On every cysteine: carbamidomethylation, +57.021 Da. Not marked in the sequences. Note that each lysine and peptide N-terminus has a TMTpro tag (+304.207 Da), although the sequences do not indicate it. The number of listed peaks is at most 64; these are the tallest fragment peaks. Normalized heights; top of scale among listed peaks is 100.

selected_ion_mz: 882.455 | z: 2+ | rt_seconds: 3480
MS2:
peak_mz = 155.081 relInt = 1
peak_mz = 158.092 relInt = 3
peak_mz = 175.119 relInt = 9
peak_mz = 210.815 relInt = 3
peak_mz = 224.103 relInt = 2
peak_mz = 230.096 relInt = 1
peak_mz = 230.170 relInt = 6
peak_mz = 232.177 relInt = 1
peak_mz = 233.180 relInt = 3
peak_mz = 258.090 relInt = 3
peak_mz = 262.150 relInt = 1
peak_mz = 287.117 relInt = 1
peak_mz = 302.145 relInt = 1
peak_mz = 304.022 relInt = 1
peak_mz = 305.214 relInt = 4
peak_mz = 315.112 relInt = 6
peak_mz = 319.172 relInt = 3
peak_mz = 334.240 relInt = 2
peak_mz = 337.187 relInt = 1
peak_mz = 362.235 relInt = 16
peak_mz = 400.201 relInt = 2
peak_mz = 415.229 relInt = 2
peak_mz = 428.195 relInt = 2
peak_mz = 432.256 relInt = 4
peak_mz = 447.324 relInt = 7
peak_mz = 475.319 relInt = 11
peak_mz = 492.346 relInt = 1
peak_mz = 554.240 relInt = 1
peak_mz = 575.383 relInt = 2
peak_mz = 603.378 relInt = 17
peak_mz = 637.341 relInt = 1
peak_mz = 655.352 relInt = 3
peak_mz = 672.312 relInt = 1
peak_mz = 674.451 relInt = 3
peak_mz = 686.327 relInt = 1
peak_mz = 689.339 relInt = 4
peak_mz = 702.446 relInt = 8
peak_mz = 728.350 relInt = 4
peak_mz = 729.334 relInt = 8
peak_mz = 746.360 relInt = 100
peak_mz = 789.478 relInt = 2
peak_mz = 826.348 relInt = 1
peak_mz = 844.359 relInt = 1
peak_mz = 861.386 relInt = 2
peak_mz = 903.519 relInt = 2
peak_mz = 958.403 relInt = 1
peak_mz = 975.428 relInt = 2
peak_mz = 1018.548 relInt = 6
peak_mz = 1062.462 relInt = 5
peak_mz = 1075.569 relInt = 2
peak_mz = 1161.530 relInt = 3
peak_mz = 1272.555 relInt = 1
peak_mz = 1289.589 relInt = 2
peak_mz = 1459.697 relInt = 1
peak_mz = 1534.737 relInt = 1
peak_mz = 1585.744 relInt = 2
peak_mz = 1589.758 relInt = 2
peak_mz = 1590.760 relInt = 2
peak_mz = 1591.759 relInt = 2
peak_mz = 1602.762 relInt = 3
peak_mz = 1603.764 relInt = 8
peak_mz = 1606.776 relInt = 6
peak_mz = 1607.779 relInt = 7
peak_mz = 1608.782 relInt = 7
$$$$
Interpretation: GIQVSNDGPCLGSR [99%]
Modifications: only the fixed ones; Formula: C66[13C]7H123N21[15N]2O25S; Backbone bonds with an ion: 12 of 13; From protein: Long-chain-fatty-acid--CoA ligase 1 (Acsl1, P18163); Position in protein: 100-113; Organism: Rattus norvegicus; Precursor neutral mass: 1762.895 Da; Order not fixed by the main ion series: P9-C10
Peak labels:
int. GP	155.08
y1-NH3	158.09
y1	175.12
int. PC-CO	230.10
int. PC	258.09
y2	262.15
y3-NH3	302.15
tag ion	305.21
int. GPC	315.11
y3	319.17
a1	334.24
b1	362.24
y4-NH3	415.23
int. GPCL	428.20
y4	432.26
a2	447.32
b2	475.32
a3	575.38
b3	603.38
y6-NH3	672.31
a4	674.45
y6	689.34
b4	702.45
y7-H2O	728.35
y7-NH3	729.33
y7	746.36
b5	789.48
y8-NH3	844.36
y8	861.39
b6	903.52
y9-NH3	958.40
y9	975.43
b7	1018.55
y10	1062.46
b8	1075.57
y11	1161.53
y12-NH3	1272.56
y12	1289.59

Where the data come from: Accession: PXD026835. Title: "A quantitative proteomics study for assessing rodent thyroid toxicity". Source species: Rattus norvegicus. Conditions of this sample: strain: Wistar (RjHan:WI), male; material: liver; fraction: 2. Enzyme: trypsin. Mass spectrometer: Q Exactive HF. Fragmentation method: HCD.